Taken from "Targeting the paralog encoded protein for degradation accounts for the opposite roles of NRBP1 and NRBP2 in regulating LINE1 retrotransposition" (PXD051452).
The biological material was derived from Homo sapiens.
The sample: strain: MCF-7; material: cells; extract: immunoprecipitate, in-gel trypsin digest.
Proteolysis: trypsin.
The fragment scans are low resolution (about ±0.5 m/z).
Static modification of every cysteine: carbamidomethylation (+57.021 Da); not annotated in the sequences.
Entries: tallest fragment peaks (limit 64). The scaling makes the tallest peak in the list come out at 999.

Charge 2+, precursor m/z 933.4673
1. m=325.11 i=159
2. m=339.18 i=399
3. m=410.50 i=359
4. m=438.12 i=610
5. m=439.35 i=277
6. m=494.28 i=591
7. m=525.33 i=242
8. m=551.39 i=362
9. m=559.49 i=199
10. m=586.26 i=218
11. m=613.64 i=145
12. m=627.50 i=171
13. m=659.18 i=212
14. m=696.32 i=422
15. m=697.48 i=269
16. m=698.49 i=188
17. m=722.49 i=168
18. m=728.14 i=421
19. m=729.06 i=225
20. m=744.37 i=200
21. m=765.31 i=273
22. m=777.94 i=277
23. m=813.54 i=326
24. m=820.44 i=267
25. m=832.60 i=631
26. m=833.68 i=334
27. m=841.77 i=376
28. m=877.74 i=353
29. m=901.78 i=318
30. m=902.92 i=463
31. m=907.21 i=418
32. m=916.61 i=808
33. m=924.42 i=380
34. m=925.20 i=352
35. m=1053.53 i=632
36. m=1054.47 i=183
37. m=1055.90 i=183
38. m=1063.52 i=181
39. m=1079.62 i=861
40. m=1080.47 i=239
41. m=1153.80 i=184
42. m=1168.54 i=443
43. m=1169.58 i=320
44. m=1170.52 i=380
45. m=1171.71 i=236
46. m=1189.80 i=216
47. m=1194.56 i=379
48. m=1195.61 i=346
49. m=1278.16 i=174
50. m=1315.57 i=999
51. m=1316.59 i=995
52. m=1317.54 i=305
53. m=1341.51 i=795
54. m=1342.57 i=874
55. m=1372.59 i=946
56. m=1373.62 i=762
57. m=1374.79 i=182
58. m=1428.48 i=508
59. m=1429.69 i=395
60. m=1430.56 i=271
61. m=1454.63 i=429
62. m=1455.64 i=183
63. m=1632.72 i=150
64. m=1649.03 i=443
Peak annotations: y4 494.28, y6 696.32, y9 1053.53, y10 1168.54, y11 1315.57, y12 1428.48, b3 339.18, b4 438.12, b5 551.39, b7 813.54, b10 1170.52, b12 1372.59, precursor-H2O 2+ 924.42, y9 isotope 1054.47, y10 isotope 1169.58, b10 isotope 1171.71, y11 isotope 1316.59, b12 isotope 1373.62
Possible identities: {"[Delta:H(2)C(2)]-LAQVIFDKNDSDFEAK": "likely"}
Observed mass: 1864.920 Da